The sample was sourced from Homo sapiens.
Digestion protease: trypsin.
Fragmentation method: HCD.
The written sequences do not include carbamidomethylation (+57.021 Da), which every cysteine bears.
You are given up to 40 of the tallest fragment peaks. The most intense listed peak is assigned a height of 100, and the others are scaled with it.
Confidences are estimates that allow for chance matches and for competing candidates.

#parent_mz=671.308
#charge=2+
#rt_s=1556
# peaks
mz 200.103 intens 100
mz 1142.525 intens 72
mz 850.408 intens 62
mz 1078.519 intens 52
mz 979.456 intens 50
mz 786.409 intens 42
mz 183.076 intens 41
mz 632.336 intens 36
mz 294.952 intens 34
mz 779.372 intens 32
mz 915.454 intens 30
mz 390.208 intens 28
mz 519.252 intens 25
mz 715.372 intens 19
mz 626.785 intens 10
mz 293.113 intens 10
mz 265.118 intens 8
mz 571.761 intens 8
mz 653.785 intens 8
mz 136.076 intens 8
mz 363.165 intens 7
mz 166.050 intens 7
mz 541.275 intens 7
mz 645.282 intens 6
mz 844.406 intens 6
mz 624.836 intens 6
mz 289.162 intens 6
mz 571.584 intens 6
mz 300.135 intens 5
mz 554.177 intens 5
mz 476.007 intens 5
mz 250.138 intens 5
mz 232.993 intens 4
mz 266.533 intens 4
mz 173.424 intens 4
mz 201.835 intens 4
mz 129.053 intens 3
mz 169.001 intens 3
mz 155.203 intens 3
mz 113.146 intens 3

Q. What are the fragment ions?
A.
289.162  y2
390.208  y3
519.252  y4
632.336  y5
779.372  y6
850.408  y7
979.456  y8
1142.525  y9
571.761  y9^2+
200.103  b2
363.165  b3
715.372  y6-CH4SO
786.409  y7-CH4SO
915.454  y8-CH4SO
1078.519  y9-CH4SO
626.785  y10-H2O^2+
183.076  b2-NH3
265.118  internal YE-CO
293.113  internal YE
136.076  immonium Y

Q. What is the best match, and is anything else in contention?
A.
* AQYEAM[Oxidation]LETNR, probability 99%

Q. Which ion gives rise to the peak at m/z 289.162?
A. m/z 289.162 is identified as y2, representing the last 2 residues (NR), charge 1+.